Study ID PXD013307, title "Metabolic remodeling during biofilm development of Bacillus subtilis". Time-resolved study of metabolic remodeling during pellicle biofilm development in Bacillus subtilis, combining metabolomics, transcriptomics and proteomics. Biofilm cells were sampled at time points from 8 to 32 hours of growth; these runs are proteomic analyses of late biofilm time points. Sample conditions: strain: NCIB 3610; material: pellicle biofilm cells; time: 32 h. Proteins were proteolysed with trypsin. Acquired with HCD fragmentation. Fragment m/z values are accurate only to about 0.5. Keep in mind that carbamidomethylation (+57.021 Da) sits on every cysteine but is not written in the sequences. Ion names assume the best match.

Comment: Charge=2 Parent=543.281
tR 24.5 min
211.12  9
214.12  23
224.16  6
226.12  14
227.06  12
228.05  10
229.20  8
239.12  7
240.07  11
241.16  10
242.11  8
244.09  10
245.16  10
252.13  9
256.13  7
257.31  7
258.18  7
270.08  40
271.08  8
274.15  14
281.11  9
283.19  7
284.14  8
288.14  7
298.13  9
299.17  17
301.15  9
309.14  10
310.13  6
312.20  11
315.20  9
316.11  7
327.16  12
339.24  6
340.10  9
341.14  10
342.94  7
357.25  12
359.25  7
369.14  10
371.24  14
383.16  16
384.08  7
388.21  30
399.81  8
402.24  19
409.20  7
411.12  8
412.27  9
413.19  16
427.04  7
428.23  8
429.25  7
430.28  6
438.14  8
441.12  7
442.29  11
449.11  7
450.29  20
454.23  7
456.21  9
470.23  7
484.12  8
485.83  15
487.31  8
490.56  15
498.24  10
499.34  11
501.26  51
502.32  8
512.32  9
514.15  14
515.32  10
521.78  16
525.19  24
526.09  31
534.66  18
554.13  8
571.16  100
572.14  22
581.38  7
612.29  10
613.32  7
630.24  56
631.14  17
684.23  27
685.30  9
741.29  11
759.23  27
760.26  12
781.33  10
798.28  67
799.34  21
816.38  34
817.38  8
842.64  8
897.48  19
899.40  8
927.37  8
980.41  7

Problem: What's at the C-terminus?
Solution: The residue is arginine (R).

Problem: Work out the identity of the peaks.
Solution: {"571.16": "y5", "798.28": "y7", "270.08": "b3-H2O", "684.23": "y6", "799.34": "y7 iso1", "897.48": "y8", "402.24": "b4", "383.16": "y3", "514.15": "y4", "312.20": "y2", "685.30": "y6 iso1", "399.81": "y7++", "554.13": "y5-NH3 or b6-H2O", "288.14": "b3", "449.11": "y8++"}

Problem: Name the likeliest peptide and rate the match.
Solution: TSVNIGMAHR
Reliability: 99%

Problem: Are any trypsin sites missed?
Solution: It has none.